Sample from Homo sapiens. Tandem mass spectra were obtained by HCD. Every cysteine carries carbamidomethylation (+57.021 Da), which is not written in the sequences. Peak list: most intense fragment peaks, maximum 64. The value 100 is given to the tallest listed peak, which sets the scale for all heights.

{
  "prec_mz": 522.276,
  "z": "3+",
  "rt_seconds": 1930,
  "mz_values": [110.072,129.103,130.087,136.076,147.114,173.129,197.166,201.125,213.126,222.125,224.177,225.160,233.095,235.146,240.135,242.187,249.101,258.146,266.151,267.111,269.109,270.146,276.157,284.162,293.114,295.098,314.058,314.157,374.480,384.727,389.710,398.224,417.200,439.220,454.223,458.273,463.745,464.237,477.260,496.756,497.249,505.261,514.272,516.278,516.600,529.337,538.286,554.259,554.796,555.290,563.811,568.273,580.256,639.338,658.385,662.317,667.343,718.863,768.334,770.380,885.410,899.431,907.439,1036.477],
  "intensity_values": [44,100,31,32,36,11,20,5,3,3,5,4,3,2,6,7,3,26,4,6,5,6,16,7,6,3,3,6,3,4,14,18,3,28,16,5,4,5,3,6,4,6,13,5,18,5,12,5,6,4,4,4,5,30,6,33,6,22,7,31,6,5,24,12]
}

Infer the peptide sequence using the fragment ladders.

The uncharged mass of the precursor at m/z 522.276 (3+) is 1563.806 Da.

With water plus a proton (19.018) as the starting point, the y ladder from the C-terminus reads:
y1 147.114: +128.096 = K
y2 276.157: +129.043 = E
y3 439.220: +163.063 = Y
y4 538.286: +99.066 = V
y5 639.338: +101.052 = T
y6 770.380: +131.042 = M
y7 907.439: +137.059 = H
y8 1036.477: +129.038 = E
Step from the final y ion to the whole peptide (MH+): 528.34 = a gap that this step does not resolve

In the b series, reading runs from the N-terminus and begins at a proton (1.007):
b2 242.187: +241.180 = perhaps K + L/I (order unknown)
b 529.337: +287.150 = perhaps M + R (order unknown)
b 658.385: +129.048 = E

Putting the steps together: [241.180][287.150]EHMTVYEK. This is not a full sequence.

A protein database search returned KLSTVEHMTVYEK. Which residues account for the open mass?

- KL: calculated 241.179, observed 241.180
- STV: calculated 287.148, observed 287.150
Whole peptide: calculated 1563.797 Da, measured 1563.806.

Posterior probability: 99%
Ions assigned: y1 (147.114) | y2 (276.157) | y3 (439.220) | y4 (538.286) | y5 (639.338) | y6 (770.380) | y7 (907.439) | y7(2+) (454.223) | y8 (1036.477) | y9(2+) (568.273) | y11(2+) (662.317) | y12(2+) (718.863) | b2 (242.187) | b5 (529.337) | b6 (658.385) | b7(2+) (398.224) | b8(2+) (463.745) | b9(2+) (514.272) | y1-H2O (129.103) | y1-NH3 (130.087) | y2-H2O (258.146) | b2-H2O (224.177) | b2-NH3 (225.160) | b7-NH3(2+) (389.710) | b9-H2O(2+) (505.261) | b10-H2O(2+) (554.796) | b10-NH3(2+) (555.290) | p-H2O(3+) (516.278) | p-NH3(3+) (516.600) | int(LS-CO) (173.129) | int(LS) (201.125) | int(MT) (233.095) | int(EH-H2O) (249.101) | int(EH) (267.111) | int(HM) (269.109) | int(YE) (293.114) | int(STVE) (417.200) | Imm-H (110.072) | Imm-Y (136.076)